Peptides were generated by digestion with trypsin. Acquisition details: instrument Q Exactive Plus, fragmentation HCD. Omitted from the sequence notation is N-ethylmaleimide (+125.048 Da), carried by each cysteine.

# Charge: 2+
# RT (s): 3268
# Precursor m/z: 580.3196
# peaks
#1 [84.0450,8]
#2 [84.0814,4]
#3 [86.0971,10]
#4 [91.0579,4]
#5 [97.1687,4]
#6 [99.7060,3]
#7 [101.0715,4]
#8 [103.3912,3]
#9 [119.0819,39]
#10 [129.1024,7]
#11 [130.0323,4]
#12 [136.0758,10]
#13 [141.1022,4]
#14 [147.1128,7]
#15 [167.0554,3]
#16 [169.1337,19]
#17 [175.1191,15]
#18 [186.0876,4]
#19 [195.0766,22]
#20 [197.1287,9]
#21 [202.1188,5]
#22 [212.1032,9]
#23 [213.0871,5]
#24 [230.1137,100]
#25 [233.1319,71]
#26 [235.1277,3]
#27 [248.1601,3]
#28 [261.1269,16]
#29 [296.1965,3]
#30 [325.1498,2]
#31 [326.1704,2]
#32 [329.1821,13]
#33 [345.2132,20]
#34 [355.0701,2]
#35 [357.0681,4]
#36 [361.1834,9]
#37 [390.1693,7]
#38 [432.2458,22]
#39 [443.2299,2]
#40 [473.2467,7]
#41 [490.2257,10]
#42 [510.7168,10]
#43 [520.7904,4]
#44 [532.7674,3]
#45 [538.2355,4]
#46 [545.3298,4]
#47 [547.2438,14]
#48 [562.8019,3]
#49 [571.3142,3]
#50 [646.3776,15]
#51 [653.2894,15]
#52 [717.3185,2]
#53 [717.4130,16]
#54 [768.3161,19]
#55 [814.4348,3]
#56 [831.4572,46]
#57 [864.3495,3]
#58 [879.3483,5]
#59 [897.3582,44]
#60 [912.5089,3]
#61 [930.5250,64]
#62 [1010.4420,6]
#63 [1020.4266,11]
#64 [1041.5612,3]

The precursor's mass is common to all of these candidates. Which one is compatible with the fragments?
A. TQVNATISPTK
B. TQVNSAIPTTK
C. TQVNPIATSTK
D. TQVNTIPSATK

A, which is TQVNATISPTK. Matching b and y ions: 12 for A, 8 for B, 8 for C and 8 for D.

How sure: 99%
Annotated peaks: y1 (147.1128), y2 (248.1601), y3 (345.2132), y4 (432.2458), y5 (545.3298), y6 (646.3776), y7 (717.4130), y8 (831.4572), y9 (930.5250), b2 (230.1137), b3 (329.1821), b4 (443.2299), y1-H2O (129.1024), y8-NH3 (814.4348), y9-H2O (912.5089), y10-NH3 (1041.5612), y10-H2O++ (520.7904), b2-H2O (212.1032), b2-NH3 (213.0871), a2 (202.1188), precursor-H2O++ (571.3142), internal-NA (186.0876), Q-NH3 immonium (84.0450), K-NH3 immonium (84.0814), L/I immonium (86.0971), Q immonium (101.0715)
Looks chimeric with: M(+15.99)IEDYEADR [z=2] - y1 (175.1191), b2 (261.1269), y3 (361.1834), b3 (390.1693), y4 (490.2257), y5 (653.2894), y6 (768.3161), y7 (897.3582), y8 (1010.4420)